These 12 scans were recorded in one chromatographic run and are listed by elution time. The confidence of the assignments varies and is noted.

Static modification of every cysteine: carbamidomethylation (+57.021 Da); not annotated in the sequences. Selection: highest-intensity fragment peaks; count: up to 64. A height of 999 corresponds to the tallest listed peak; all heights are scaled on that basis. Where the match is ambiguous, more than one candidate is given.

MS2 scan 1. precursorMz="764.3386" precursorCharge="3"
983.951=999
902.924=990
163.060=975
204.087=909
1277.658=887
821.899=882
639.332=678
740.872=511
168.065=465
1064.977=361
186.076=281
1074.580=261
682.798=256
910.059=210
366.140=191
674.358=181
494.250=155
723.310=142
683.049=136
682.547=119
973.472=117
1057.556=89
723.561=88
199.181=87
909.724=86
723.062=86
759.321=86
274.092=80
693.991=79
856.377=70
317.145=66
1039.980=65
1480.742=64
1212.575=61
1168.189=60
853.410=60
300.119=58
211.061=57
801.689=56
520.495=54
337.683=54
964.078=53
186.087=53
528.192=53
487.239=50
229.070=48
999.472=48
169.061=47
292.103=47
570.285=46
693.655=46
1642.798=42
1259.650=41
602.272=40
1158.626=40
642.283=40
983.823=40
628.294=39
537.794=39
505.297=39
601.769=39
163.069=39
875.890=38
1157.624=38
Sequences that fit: unassigned
Neutral mass: 2289.994 Da

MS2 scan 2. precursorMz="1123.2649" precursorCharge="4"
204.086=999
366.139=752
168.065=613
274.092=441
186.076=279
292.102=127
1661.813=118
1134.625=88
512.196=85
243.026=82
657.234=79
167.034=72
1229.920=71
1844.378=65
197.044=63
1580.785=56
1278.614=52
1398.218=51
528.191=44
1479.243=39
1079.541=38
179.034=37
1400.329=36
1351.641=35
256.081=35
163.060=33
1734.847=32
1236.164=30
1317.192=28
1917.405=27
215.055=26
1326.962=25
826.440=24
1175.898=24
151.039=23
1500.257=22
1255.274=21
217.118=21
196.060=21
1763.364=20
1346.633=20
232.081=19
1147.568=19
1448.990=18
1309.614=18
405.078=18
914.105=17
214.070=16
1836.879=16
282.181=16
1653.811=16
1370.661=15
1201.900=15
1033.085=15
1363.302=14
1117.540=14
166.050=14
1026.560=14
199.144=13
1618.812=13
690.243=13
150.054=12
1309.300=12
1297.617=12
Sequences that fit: unassigned
Neutral mass: 4489.030 Da

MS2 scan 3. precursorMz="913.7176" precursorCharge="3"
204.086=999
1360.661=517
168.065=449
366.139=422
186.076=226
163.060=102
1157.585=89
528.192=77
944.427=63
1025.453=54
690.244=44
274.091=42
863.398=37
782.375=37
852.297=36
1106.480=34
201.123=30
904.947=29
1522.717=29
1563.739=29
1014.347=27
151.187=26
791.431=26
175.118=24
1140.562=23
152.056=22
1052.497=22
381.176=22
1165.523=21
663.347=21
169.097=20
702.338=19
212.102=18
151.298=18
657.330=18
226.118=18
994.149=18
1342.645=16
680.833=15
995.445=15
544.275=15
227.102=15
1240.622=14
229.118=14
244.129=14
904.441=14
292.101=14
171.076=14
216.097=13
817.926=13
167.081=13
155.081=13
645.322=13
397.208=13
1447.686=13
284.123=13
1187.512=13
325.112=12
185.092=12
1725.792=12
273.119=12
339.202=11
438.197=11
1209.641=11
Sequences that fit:
#1 DILNGTFSYK, glycosylated (about 1582 Da of glycan, composition uncertain) - good, 90%
Neutral mass: 2738.131 Da
Peak identities:
204.086=999 <ox HexNAc>
1360.661=517 <Y1>
168.065=449 <ox HexNAc-2H2O>
366.139=422 <ox HexHexNAc>
186.076=226 <ox HexNAc-H2O>
163.060=102 <?>
1157.585=89 <Y0>
528.192=77 <ox Hex2HexNAc>
944.427=63 <Y4^2>
1025.453=54 <Y5^2>
690.244=44 <?>
274.091=42 <?>
863.398=37 <Y3^2>
782.375=37 <Y2^2>
852.297=36 <?>
1106.480=34 <?>
201.123=30 <a2>
904.947=29 <?>
1522.717=29 <?>
1563.739=29 <Y2>
1014.347=27 <?>
151.187=26 <?>
791.431=26 <?>
175.118=24 <?>
1140.562=23 <?>
152.056=22 <?>
1052.497=22 <?>
381.176=22 <?>
1165.523=21 <?>
663.347=21 <?>
169.097=20 <?>
702.338=19 <y6>
212.102=18 <?>
151.298=18 <?>
657.330=18 <?>
226.118=18 <?>
994.149=18 <?>
1342.645=16 <?>
680.833=15 <Y1^2>
995.445=15 <?>
544.275=15 <y4>
227.102=15 <?>
1240.622=14 <?>
229.118=14 <b2>
244.129=14 <?>
904.441=14 <?>
292.101=14 <?>
171.076=14 <?>
216.097=13 <?>
817.926=13 <?>
167.081=13 <?>
155.081=13 <?>
645.322=13 <y5>
397.208=13 <y3>
1447.686=13 <?>
284.123=13 <?>
1187.512=13 <?>
325.112=12 <?>
185.092=12 <?>
1725.792=12 <Y3>
273.119=12 <int(NGT)>
339.202=11 <?>
438.197=11 <?>
1209.641=11 <?>

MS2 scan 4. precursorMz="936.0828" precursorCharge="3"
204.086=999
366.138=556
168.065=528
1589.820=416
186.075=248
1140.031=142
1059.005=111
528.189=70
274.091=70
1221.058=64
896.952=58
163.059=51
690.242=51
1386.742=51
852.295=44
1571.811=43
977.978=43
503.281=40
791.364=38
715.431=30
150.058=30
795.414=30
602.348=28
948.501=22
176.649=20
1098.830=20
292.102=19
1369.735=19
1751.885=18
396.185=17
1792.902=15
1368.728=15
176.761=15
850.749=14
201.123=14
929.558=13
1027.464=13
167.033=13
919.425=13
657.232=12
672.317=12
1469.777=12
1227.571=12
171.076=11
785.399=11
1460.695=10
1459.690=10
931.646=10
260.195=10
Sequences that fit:
#1 EVNDTLLVNELK with an N-glycan of about 1419 Da, composition not settled - good, 90%
Neutral mass: 2805.227 Da
Peak identities:
204.086=999 <ox HexNAc>
366.138=556 <ox HexHexNAc>
168.065=528 <ox HexNAc-2H2O>
1589.820=416 <Y1>
186.075=248 <ox HexNAc-H2O>
1140.031=142 <Y5^2>
1059.005=111 <Y4^2>
528.189=70 <ox Hex2HexNAc>
274.091=70 <?>
1221.058=64 <?>
896.952=58 <Y2^2>
163.059=51 <?>
690.242=51 <?>
1386.742=51 <Y0>
852.295=44 <?>
1571.811=43 <?>
977.978=43 <Y3^2>
503.281=40 <y4>
791.364=38 <?>
715.431=30 <y6>
150.058=30 <?>
795.414=30 <Y1^2>
602.348=28 <y5>
948.501=22 <?>
176.649=20 <?>
1098.830=20 <?>
292.102=19 <?>
1369.735=19 <?>
1751.885=18 <?>
396.185=17 <?>
1792.902=15 <Y2>
1368.728=15 <?>
176.761=15 <?>
850.749=14 <?>
201.123=14 <a2>
929.558=13 <y8>
1027.464=13 <?>
167.033=13 <?>
919.425=13 <?>
657.232=12 <?>
672.317=12 <b6>
1469.777=12 <?>
1227.571=12 <?>
171.076=11 <?>
785.399=11 <b7>
1460.695=10 <?>
1459.690=10 <?>
931.646=10 <?>
260.195=10 <y2>

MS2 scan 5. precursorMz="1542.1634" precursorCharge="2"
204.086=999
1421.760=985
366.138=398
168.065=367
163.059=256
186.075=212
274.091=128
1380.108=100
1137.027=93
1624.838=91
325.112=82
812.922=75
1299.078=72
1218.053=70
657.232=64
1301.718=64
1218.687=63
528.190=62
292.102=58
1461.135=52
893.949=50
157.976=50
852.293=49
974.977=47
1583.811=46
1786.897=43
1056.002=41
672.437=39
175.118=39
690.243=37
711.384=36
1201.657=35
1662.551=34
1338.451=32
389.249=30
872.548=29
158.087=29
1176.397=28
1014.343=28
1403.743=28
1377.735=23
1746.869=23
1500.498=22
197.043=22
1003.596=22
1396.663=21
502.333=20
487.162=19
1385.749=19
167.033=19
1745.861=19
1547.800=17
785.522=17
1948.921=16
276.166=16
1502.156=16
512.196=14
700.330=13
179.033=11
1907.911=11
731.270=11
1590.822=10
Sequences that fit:
#1 TNMSLGLILTR, glycosylated (about 1865 Da of glycan, composition uncertain) - good, 90%
Neutral mass: 3082.312 Da
Peak identities:
204.086=999 <ox HexNAc>
1421.760=985 <Y1>
366.138=398 <ox HexHexNAc>
168.065=367 <ox HexNAc-2H2O>
163.059=256 <?>
186.075=212 <ox HexNAc-H2O>
274.091=128 <?>
1380.108=100 <?>
1137.027=93 <?>
1624.838=91 <Y2>
325.112=82 <?>
812.922=75 <Y2^2>
1299.078=72 <?>
1218.053=70 <?>
657.232=64 <?>
1301.718=64 <?>
1218.687=63 <Y0>
528.190=62 <ox Hex2HexNAc>
292.102=58 <?>
1461.135=52 <?>
893.949=50 <Y3^2>
157.976=50 <?>
852.293=49 <?>
974.977=47 <Y4^2>
1583.811=46 <?>
1786.897=43 <Y3>
1056.002=41 <Y5^2>
672.437=39 <y6>
175.118=39 <y1>
690.243=37 <?>
711.384=36 <Y1^2>
1201.657=35 <?>
1662.551=34 <?>
1338.451=32 <?>
389.249=30 <y3>
872.548=29 <y8>
158.087=29 <?>
1176.397=28 <?>
1014.343=28 <?>
1403.743=28 <?>
1377.735=23 <?>
1746.869=23 <?>
1500.498=22 <?>
197.043=22 <?>
1003.596=22 <y9>
1396.663=21 <?>
502.333=20 <y4>
487.162=19 <?>
1385.749=19 <?>
167.033=19 <?>
1745.861=19 <?>
1547.800=17 <?>
785.522=17 <y7>
1948.921=16 <?>
276.166=16 <y2>
1502.156=16 <?>
512.196=14 <?>
700.330=13 <b7-NH3>
179.033=11 <?>
1907.911=11 <?>
731.270=11 <?>
1590.822=10 <?>

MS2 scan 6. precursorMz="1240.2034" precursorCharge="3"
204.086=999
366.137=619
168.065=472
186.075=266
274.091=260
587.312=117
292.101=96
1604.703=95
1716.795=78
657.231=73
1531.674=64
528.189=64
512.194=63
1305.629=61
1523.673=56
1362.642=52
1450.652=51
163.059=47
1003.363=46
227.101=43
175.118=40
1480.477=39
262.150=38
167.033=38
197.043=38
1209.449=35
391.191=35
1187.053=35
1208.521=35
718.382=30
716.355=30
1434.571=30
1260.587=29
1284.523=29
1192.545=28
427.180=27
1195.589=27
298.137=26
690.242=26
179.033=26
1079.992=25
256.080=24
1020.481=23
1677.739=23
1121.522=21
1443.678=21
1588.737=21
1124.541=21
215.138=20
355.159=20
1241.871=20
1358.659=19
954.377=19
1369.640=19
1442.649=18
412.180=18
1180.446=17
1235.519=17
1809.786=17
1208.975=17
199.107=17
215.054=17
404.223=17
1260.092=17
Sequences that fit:
#1 ITPNNNGTYACFVSNLATGR with an N-glycan of about 1549 Da, composition not settled - good, 90%
Neutral mass: 3717.588 Da
Peak identities:
204.086=999 <ox HexNAc>
366.137=619 <ox HexHexNAc>
168.065=472 <ox HexNAc-2H2O>
186.075=266 <ox HexNAc-H2O>
274.091=260 <ox NeuAc-H2O>
587.312=117 <?>
292.101=96 <ox NeuAc>
1604.703=95 <?>
1716.795=78 <?>
657.231=73 <ox HexHexNAcNeuAc>
1531.674=64 <Y5^2>
528.189=64 <ox Hex2HexNAc>
512.194=63 <?>
1305.629=61 <?>
1523.673=56 <?>
1362.642=52 <?>
1450.652=51 <Y4^2>
163.059=47 <?>
1003.363=46 <?>
227.101=43 <?>
175.118=40 <y1>
1480.477=39 <?>
262.150=38 <?>
167.033=38 <?>
197.043=38 <?>
1209.449=35 <?>
391.191=35 <?>
1187.053=35 <Y1^2>
1208.521=35 <?>
718.382=30 <y7>
716.355=30 <?>
1434.571=30 <?>
1260.587=29 <?>
1284.523=29 <?>
1192.545=28 <?>
427.180=27 <?>
1195.589=27 <y11>
298.137=26 <?>
690.242=26 <?>
179.033=26 <?>
1079.992=25 <?>
256.080=24 <?>
1020.481=23 <?>
1677.739=23 <?>
1121.522=21 <?>
1443.678=21 <?>
1588.737=21 <?>
1124.541=21 <y10>
215.138=20 <b2>
355.159=20 <?>
1241.871=20 <?>
1358.659=19 <y12>
954.377=19 <?>
1369.640=19 <Y3^2>
1442.649=18 <y13-NH3>
412.180=18 <?>
1180.446=17 <?>
1235.519=17 <?>
1809.786=17 <?>
1208.975=17 <?>
199.107=17 <int(TP)>
215.054=17 <?>
404.223=17 <y4>
1260.092=17 <?>

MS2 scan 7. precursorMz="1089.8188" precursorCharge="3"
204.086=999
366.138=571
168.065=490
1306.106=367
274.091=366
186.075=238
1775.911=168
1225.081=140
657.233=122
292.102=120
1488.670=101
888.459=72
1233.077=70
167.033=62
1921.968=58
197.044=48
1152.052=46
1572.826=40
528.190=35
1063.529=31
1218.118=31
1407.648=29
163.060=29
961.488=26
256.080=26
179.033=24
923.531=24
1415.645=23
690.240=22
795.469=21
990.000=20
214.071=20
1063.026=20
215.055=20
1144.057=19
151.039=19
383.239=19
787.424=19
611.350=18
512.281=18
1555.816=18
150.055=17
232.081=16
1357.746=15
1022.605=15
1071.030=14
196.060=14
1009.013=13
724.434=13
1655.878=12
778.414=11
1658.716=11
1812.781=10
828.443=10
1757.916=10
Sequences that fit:
#1 TN[+1694.6027]STFVQALVEHVK - good, 90%
Monoisotopic mass: 3266.4335 Da
Precursor error: +0.3 ppm
Neutral mass: 3266.435 Da
Peak identities:
204.086=999 <ox HexNAc>
366.138=571 <ox HexHexNAc>
168.065=490 <ox HexNAc-2H2O>
1306.106=367 <?>
274.091=366 <ox NeuAc-H2O>
186.075=238 <ox HexNAc-H2O>
1775.911=168 <Y1>
1225.081=140 <?>
657.233=122 <ox HexHexNAcNeuAc>
292.102=120 <ox NeuAc>
1488.670=101 <?>
888.459=72 <Y1^2>
1233.077=70 <Y5^2>
167.033=62 <?>
1921.968=58 <Y1+Fuc>
197.044=48 <?>
1152.052=46 <Y4^2>
1572.826=40 <Y0>
528.190=35 <ox Hex2HexNAc>
1063.529=31 <Y2+Fuc^2 iso1>
1218.118=31 <?>
1407.648=29 <?>
163.060=29 <?>
961.488=26 <Y1+Fuc^2>
256.080=26 <?>
179.033=24 <?>
923.531=24 <y8>
1415.645=23 <?>
690.240=22 <?>
795.469=21 <y7>
990.000=20 <Y2^2>
214.071=20 <?>
1063.026=20 <Y2+Fuc^2>
215.055=20 <?>
1144.057=19 <?>
151.039=19 <?>
383.239=19 <y3>
787.424=19 <?>
611.350=18 <y5>
512.281=18 <y4>
1555.816=18 <?>
150.055=17 <?>
232.081=16 <?>
1357.746=15 <y12>
1022.605=15 <y9>
1071.030=14 <Y3^2>
196.060=14 <?>
1009.013=13 <?>
724.434=13 <y6>
1655.878=12 <?>
778.414=11 <?>
1658.716=11 <?>
1812.781=10 <?>
828.443=10 <?>
1757.916=10 <?>

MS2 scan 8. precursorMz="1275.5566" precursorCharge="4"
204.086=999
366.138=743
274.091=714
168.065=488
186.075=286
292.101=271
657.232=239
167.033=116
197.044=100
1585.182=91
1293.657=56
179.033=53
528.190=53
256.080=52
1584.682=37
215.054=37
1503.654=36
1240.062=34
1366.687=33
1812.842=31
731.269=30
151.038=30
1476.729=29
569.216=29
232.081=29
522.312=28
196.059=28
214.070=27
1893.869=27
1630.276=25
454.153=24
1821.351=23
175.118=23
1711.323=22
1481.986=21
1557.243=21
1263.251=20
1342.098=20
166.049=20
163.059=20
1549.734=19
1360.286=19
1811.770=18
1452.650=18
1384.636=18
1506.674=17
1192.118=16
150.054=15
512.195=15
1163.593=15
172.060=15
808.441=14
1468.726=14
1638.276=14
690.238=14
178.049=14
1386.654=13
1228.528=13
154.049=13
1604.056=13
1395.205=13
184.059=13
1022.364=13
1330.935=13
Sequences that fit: no reliable match
Neutral mass: 5098.197 Da

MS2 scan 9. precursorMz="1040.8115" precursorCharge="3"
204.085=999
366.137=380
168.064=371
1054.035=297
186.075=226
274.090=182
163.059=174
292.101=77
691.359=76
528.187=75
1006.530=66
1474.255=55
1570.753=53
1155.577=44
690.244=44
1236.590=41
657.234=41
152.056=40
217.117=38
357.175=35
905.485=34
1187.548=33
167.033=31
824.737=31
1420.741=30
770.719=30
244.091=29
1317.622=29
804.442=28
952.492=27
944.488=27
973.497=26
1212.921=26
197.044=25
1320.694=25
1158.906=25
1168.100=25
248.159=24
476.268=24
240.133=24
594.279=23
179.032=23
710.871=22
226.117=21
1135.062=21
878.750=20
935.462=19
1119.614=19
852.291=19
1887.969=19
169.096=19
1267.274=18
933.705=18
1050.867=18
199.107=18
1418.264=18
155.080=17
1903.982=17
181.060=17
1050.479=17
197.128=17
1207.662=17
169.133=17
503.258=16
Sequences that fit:
#1 QDILNNSLTTLSQDITK, glycosylated (about 1216 Da of glycan, composition uncertain) - good, 90%
Neutral mass: 3119.413 Da
Peak identities:
204.085=999 <ox HexNAc>
366.137=380 <ox HexHexNAc>
168.064=371 <ox HexNAc-2H2O>
1054.035=297 <Y1^2>
186.075=226 <ox HexNAc-H2O>
274.090=182 <?>
163.059=174 <?>
292.101=77 <?>
691.359=76 <y6>
528.187=75 <ox Hex2HexNAc>
1006.530=66 <y9>
1474.255=55 <?>
1570.753=53 <?>
1155.577=44 <Y2^2>
690.244=44 <?>
1236.590=41 <Y3^2>
657.234=41 <?>
152.056=40 <?>
217.117=38 <?>
357.175=35 <b3>
905.485=34 <y8>
1187.548=33 <?>
167.033=31 <?>
824.737=31 <Y3^3>
1420.741=30 <?>
770.719=30 <Y2^3>
244.091=29 <b2>
1317.622=29 <Y4^2>
804.442=28 <y7>
952.492=27 <Y0^2>
944.488=27 <?>
973.497=26 <?>
1212.921=26 <?>
197.044=25 <?>
1320.694=25 <y12>
1158.906=25 <?>
1168.100=25 <?>
248.159=24 <y2>
476.268=24 <y4>
240.133=24 <?>
594.279=23 <?>
179.032=23 <?>
710.871=22 <?>
226.117=21 <?>
1135.062=21 <?>
878.750=20 <Y4^3>
935.462=19 <?>
1119.614=19 <y10>
852.291=19 <?>
1887.969=19 <?>
169.096=19 <?>
1267.274=18 <?>
933.705=18 <?>
1050.867=18 <?>
199.107=18 <?>
1418.264=18 <?>
155.080=17 <?>
1903.982=17 <Y0>
181.060=17 <?>
1050.479=17 <?>
197.128=17 <?>
1207.662=17 <?>
169.133=17 <?>
503.258=16 <?>

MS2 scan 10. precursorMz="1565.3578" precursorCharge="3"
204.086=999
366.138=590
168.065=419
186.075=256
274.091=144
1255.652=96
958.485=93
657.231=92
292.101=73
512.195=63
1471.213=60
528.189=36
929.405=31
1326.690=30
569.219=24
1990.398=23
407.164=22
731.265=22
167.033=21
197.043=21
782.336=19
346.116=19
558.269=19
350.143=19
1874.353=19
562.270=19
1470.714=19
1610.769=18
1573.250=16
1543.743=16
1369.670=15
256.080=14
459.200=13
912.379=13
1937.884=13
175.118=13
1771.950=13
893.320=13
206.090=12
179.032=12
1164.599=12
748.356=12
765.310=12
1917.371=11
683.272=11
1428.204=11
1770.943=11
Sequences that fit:
#1 NPNNDQVFPNGTLAPSIPIWGGSWR carrying about 1956 Da of N-glycan of unsettled composition, taking the precursor as the M+1 isotope peak - good, 90%
Neutral mass: 4693.052 Da
Peak identities:
204.086=999 <ox HexNAc>
366.138=590 <ox HexHexNAc>
168.065=419 <ox HexNAc-2H2O>
186.075=256 <ox HexNAc-H2O>
274.091=144 <?>
1255.652=96 <y11>
958.485=93 <y8>
657.231=92 <?>
292.101=73 <?>
512.195=63 <ox HexHexNAcFuc>
1471.213=60 <Y1^2 iso1>
528.189=36 <ox Hex2HexNAc>
929.405=31 <b8>
1326.690=30 <y12>
569.219=24 <?>
1990.398=23 <?>
407.164=22 <?>
731.265=22 <?>
167.033=21 <?>
197.043=21 <?>
782.336=19 <b7>
346.116=19 <?>
558.269=19 <?>
350.143=19 <?>
1874.353=19 <?>
562.270=19 <y5>
1470.714=19 <Y1^2>
1610.769=18 <?>
1573.250=16 <?>
1543.743=16 <Y1+Fuc^2>
1369.670=15 <?>
256.080=14 <?>
459.200=13 <?>
912.379=13 <b8-NH3>
1937.884=13 <?>
175.118=13 <y1>
1771.950=13 <?>
893.320=13 <?>
206.090=12 <?>
179.032=12 <?>
1164.599=12 <?>
748.356=12 <y6>
765.310=12 <b7-NH3>
1917.371=11 <?>
683.272=11 <b6>
1428.204=11 <?>
1770.943=11 <?>

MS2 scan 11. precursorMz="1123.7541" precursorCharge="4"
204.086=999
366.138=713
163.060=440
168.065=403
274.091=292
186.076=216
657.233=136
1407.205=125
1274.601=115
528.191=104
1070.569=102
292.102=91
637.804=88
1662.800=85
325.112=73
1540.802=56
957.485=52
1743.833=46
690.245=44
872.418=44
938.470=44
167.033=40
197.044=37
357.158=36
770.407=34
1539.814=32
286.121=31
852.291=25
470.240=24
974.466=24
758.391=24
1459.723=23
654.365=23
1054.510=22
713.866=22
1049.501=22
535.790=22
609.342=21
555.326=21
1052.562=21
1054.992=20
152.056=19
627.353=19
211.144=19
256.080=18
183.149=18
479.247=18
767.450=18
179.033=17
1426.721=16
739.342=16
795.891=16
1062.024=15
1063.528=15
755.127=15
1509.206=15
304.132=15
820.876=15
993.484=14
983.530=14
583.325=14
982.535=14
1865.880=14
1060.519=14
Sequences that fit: no confident match
Neutral mass: 4490.987 Da

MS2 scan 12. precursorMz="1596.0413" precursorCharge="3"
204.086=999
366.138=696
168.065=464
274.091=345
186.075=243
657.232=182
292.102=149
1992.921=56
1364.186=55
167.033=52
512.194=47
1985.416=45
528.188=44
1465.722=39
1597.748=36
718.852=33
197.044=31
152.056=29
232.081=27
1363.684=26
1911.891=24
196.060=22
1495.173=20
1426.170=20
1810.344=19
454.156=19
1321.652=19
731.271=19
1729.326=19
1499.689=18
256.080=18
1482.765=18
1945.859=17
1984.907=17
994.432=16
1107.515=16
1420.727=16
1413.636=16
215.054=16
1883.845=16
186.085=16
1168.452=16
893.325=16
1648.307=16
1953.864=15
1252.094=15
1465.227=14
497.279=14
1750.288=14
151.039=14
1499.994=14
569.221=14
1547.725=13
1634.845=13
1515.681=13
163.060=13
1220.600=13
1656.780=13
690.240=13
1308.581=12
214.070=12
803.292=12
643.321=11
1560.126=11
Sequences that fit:
#1 ADDKFVN[+2262.8143]VTIVTILAETTSDNEK - good, 90%
Monoisotopic mass: 4785.0895 Da
Precursor error: +2.6 ppm
Neutral mass: 4785.102 Da
Peak identities:
204.086=999 <ox HexNAc>
366.138=696 <ox HexHexNAc>
168.065=464 <ox HexNAc-2H2O>
274.091=345 <ox NeuAc-H2O>
186.075=243 <ox HexNAc-H2O>
657.232=182 <ox HexHexNAcNeuAc>
292.102=149 <ox NeuAc>
1992.921=56 <?>
1364.186=55 <Y1^2 iso1>
167.033=52 <?>
512.194=47 <ox HexHexNAcFuc>
1985.416=45 <?>
528.188=44 <ox Hex2HexNAc>
1465.722=39 <Y2^2 iso1>
1597.748=36 <?>
718.852=33 <?>
197.044=31 <?>
152.056=29 <?>
232.081=27 <?>
1363.684=26 <Y1^2>
1911.891=24 <?>
196.060=22 <?>
1495.173=20 <?>
1426.170=20 <?>
1810.344=19 <?>
454.156=19 <?>
1321.652=19 <y12>
731.271=19 <?>
1729.326=19 <?>
1499.689=18 <?>
256.080=18 <?>
1482.765=18 <?>
1945.859=17 <?>
1984.907=17 <?>
994.432=16 <y9>
1107.515=16 <y10>
1420.727=16 <y13>
1413.636=16 <?>
215.054=16 <?>
1883.845=16 <?>
186.085=16 <?>
1168.452=16 <?>
893.325=16 <?>
1648.307=16 <?>
1953.864=15 <?>
1252.094=15 <?>
1465.227=14 <Y2^2>
497.279=14 <?>
1750.288=14 <?>
151.039=14 <?>
1499.994=14 <?>
569.221=14 <?>
1547.725=13 <?>
1634.845=13 <y15>
1515.681=13 <?>
163.060=13 <?>
1220.600=13 <y11>
1656.780=13 <?>
690.240=13 <?>
1308.581=12 <?>
214.070=12 <?>
803.292=12 <?>
643.321=11 <?>
1560.126=11 <?>

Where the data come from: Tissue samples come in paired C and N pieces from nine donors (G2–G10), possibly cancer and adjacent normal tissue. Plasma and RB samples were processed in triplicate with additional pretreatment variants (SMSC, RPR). Proteolysis was carried out with trypsin. The spectra were recorded with HCD fragmentation.